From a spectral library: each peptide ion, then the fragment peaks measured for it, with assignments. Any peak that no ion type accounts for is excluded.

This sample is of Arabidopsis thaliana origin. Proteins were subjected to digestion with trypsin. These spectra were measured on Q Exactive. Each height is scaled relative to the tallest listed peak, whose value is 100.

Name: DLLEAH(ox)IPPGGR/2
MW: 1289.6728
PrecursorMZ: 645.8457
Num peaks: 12
466.242 21 y5-NH3
471.248 8 b4
483.268 83 y5
531.790 11 y10 2+
596.356 18 y6
695.338 7 b6
732.385 18 y7-NH3
749.408 26 y7
820.445 81 y8
931.477 16 y9-H2O
949.490 100 y9
1062.568 30 y10
Confidence: high

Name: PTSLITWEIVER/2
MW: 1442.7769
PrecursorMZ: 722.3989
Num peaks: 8
381.215 14 b4-H2O
516.319 9 y4
831.441 27 y6
932.488 100 y7
1045.570 63 y8
1158.659 22 y9
1245.688 89 y10
1346.735 50 y11
Confidence: very high